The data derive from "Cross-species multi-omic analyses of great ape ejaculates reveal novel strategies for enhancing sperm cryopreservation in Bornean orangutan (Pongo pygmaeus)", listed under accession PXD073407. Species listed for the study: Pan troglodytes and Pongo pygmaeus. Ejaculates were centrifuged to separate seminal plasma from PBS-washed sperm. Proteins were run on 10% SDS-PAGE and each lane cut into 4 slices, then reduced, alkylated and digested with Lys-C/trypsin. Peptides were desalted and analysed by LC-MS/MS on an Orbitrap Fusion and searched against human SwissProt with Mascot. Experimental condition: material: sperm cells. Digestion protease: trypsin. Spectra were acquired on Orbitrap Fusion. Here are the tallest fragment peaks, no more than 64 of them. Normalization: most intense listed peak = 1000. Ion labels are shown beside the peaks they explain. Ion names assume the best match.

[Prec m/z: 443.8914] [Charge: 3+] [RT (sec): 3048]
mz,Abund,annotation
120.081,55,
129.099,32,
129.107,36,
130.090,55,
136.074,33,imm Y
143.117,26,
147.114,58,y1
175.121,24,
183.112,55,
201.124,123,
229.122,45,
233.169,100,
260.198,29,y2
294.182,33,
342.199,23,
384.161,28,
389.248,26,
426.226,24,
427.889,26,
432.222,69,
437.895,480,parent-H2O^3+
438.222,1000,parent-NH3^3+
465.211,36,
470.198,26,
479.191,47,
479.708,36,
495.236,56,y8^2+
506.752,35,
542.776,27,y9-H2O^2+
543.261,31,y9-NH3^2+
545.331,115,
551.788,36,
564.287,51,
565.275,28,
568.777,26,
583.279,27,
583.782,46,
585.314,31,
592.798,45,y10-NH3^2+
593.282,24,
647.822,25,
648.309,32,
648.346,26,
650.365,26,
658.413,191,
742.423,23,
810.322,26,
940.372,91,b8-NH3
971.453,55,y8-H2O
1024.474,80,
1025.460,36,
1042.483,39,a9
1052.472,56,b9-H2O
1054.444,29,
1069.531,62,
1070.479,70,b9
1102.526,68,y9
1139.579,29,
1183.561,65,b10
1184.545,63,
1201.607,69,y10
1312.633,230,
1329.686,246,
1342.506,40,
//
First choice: QVIQSAYEIIK, carrying a calcium ion in place of two protons (+37.947 Da) at an undetermined site
Estimated confidence: likely